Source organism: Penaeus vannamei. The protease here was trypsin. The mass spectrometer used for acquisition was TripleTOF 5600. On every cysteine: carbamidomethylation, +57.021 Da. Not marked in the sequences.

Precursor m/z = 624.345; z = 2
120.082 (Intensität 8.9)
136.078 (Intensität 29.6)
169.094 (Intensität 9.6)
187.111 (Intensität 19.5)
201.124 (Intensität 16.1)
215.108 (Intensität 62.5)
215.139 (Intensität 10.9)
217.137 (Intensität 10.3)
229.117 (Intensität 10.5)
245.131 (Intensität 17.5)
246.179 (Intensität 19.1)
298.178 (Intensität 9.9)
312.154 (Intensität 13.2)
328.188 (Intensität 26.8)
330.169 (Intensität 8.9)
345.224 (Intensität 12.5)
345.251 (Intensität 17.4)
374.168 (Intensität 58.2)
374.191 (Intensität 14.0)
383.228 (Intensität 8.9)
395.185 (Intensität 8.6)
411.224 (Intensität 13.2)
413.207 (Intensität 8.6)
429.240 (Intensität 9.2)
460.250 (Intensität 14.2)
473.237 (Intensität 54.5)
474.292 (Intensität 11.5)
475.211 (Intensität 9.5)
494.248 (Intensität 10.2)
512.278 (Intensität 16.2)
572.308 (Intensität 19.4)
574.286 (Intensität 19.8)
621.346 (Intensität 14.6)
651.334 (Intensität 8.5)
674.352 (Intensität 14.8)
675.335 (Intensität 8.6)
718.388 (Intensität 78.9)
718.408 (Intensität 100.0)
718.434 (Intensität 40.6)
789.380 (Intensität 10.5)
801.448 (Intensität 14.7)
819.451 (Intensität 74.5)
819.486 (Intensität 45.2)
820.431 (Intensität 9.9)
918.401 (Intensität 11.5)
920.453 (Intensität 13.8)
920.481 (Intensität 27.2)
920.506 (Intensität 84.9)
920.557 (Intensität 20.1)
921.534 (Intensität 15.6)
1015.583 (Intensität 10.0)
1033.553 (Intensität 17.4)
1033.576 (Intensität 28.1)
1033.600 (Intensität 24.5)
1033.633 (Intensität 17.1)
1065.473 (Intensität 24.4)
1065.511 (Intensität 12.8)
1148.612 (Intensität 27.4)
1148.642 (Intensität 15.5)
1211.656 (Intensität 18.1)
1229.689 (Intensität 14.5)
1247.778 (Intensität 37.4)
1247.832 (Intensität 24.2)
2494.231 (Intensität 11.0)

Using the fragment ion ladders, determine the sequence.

For precursor m/z 624.345 and charge 2+: neutral mass 1246.675 Da.

From the C-terminus, the y series, with water plus one proton (19.018) as its origin:
y2 246.179: +227.161 = maybe K + V; order not shown
y3 345.251: +99.072 = V
y4 474.292: +129.041 = E
y6 718.408: +244.116 = maybe F + P, or L/I + M; order not shown
y7 819.451: +101.043 = T
y8 920.506: +101.055 = T
y9 1033.600: +113.094 = L/I
y10 1148.612: +115.012 = D
Difference between MH+ and the last y ion: 99.07 = V

Starting from a proton (1.007), the b series reads from the N-terminus:
b 328.188: +327.181 = a stretch of undetermined residues
b 429.240: +101.052 = T

From these steps alone: VDLTT{244.116}EV{227.161}. L is written for L/I.

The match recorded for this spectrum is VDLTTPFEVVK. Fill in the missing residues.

PF accounts for the 244.116 gap (calc. 244.121).
VK accounts for the 227.161 gap (calc. 227.163).
Peptide mass: 1246.681 Da (calculated).

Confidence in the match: firm, 99%
Annotation:
120.082: immonium F
187.111: a2
246.179: y2
328.188: b3
345.251: y3
374.168: internal-PFE
411.224: b4-H2O
429.240: b4
473.237: internal-PFEV
474.292: y4
512.278: b5-H2O
572.308: internal-PFEVV
718.408: y6
801.448: y7-H2O
819.451: y7
920.506: y8
1015.583: y9-H2O
1033.600: y9
1148.612: y10